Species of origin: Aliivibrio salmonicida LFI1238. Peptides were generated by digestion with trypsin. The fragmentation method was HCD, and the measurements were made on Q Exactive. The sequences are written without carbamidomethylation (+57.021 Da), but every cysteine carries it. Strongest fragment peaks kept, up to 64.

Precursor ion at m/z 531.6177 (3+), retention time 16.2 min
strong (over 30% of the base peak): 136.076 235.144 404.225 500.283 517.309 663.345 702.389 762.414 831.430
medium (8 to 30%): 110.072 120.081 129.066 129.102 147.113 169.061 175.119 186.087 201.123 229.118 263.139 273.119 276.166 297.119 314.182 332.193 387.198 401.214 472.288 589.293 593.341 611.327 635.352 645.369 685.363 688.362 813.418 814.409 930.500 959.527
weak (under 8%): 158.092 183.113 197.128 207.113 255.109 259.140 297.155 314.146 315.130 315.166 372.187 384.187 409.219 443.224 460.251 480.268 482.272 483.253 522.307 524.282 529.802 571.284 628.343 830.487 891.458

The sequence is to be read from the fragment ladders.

The precursor ion (m/z 531.6177, charge 3+) has a neutral mass of 1591.831 Da.

Here is the y series, read from the C-terminus and starting from water plus a proton (19.018):
y1 175.119: +156.101 = R
y2 276.166: +101.047 = T
y3 404.225: +128.059 = Q
y4 517.309: +113.084 = L/I
y5 645.369: +128.060 = Q
y6 702.389: +57.020 = G
y7 831.430: +129.041 = E
y8 930.500: +99.070 = V
Last y -> MH+ (whole peptide): 662.34 = unidentified residues

From the N-terminus, the b series, with one proton (1.007) as its origin:
b ion 401.214: +400.207 = unidentified residues
b ion 500.283: +99.069 = V
b ion 663.345: +163.062 = Y
b ion 762.414: +99.069 = V
b ion 891.458: +129.044 = E

These steps get as far as [gap 400.207]VYVEGQLQTR, leaving the gaps open. Read L as L or I.

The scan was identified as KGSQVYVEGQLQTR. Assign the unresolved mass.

Gap 400.207 -> KGSQ (400.207)
The whole peptide comes to 1591.832 Da, against 1591.831 measured.

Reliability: confident, 99%
Peak assignments:
  136.076 imm. Y
  158.092 y1-NH3
  175.119 y1
  186.087 int. GQ
  201.123 int. VE-CO
  229.118 int. VE
  235.144 int. VY-CO
  255.109 int. GSQ-H2O
  259.140 y2-NH3
  263.139 int. VY
  273.119 int. GSQ
  276.166 y2
  297.155 int. SQV-H2O
  314.182 y5-H2O^2
  315.166 int. SQV
  372.187 int. GSQV
  384.187 b4-NH3
  387.198 y3-NH3
  401.214 b4
  404.225 y3
  472.288 a5
  482.272 b5-H2O
  483.253 b5-NH3
  500.283 b5
  517.309 y4
  628.343 y5-NH3
  635.352 a6
  645.369 y5
  663.345 b6
  685.363 y6-NH3
  702.389 y6
  762.414 b7
  813.418 y7-H2O
  814.409 y7-NH3
  831.430 y7
  891.458 b8
  930.500 y8
Further peaks fit a co-eluting peptide: EGQKVSFEVEQGQK, 3+, precursor 531.60. Ions: y1 147.113, b3 315.130, y3 332.193, b4 443.224, y4 460.251, y5 589.293, y6 688.362